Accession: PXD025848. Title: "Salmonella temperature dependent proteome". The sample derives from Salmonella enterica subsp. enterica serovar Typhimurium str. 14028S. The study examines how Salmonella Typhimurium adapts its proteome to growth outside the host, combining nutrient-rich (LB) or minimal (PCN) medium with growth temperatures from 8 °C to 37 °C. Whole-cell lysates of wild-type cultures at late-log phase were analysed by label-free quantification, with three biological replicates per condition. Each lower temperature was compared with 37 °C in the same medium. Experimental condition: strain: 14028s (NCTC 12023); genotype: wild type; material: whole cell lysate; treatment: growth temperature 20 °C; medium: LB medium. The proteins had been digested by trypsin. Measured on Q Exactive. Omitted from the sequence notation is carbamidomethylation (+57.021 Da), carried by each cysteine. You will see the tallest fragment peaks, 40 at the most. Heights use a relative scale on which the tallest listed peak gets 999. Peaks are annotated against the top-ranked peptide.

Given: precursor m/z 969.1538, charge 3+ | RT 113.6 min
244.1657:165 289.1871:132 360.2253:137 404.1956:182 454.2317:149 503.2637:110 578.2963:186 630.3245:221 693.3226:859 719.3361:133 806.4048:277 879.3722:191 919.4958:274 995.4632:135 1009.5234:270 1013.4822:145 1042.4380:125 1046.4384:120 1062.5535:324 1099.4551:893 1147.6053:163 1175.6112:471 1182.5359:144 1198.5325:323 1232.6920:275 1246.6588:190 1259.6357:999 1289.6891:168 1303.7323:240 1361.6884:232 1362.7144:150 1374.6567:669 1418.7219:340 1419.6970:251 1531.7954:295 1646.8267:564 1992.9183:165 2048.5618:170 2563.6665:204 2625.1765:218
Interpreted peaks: y3 = 289.1871 | y4 = 360.2253 | internal PNEL = 454.2317 | y6 = 578.2963 | y12²⁺ = 630.3245 | y7 = 693.3226 | y8 = 806.4048 | y9 = 919.4958 | b8 = 1062.5535 | b9 = 1175.6112 | b10 = 1246.6588 | y12 = 1259.6357 | b11 = 1361.6884 | y13 = 1374.6567 | b12 = 1418.7219 | b13 = 1531.7954 | b14 = 1646.8267
Proposed peptides: {"LQQYREMLIADGIDPNELLN(deam)SMAAAK": 0.99}
Mods: deamidation on N20 | Calculated monoisotopic mass: 2904.4361 Da | Precursor error: +1.2 ppm | Bond coverage: 13 of 25 | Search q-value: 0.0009